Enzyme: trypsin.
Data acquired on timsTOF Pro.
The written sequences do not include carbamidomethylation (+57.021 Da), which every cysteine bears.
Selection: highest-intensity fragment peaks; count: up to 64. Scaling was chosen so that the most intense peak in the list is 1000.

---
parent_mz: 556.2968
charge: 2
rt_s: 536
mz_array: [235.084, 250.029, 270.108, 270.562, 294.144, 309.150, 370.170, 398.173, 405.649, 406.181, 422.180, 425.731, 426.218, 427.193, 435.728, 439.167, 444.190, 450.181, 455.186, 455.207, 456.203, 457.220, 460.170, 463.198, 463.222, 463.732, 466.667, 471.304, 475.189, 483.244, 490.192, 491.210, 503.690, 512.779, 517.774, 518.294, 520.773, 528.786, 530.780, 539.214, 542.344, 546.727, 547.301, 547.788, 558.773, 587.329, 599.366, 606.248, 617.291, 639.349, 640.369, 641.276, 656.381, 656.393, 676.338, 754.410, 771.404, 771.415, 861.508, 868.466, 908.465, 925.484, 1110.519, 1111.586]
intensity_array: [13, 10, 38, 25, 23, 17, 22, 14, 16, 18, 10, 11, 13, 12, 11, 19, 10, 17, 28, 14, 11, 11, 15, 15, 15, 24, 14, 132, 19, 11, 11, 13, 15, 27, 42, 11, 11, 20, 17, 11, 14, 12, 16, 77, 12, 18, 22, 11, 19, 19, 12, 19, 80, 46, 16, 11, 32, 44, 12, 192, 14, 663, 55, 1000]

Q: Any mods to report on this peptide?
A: No, nothing to report.

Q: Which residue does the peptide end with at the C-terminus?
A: R (arginine).

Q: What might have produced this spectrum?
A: SVGPDGQPAKR [confident, 99%]

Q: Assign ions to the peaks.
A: {"precursor": 1111.59, "y9": 925.48, "y8": 868.47, "y4": 471.30, "y6": 656.38, "precursor-NH3 2+": 547.79, "y7": 771.42, "internal GPD": 270.11, "y10 2+": 512.78, "y5": 599.37, "y6-NH3": 639.35, "b7": 641.28, "precursor-H2O 2+": 547.30, "y9-NH3": 908.47, "y8-NH3 2+": 426.22, "y8-H2O 2+": 425.73, "b5": 456.20}

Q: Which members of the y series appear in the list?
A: y4, y5, y6, y7, y8, y9 and y10.

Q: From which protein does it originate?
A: Glucose-6-phosphate isomerase (pgi, B8GY92), residues 354 to 364.

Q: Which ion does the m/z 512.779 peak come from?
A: The signal at m/z 512.779 is annotated y10 2+: the last 10 residues (VGPDGQPAKR), charge 2+.

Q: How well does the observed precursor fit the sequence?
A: Theoretical m/z 556.2964; mass error +0.8 ppm.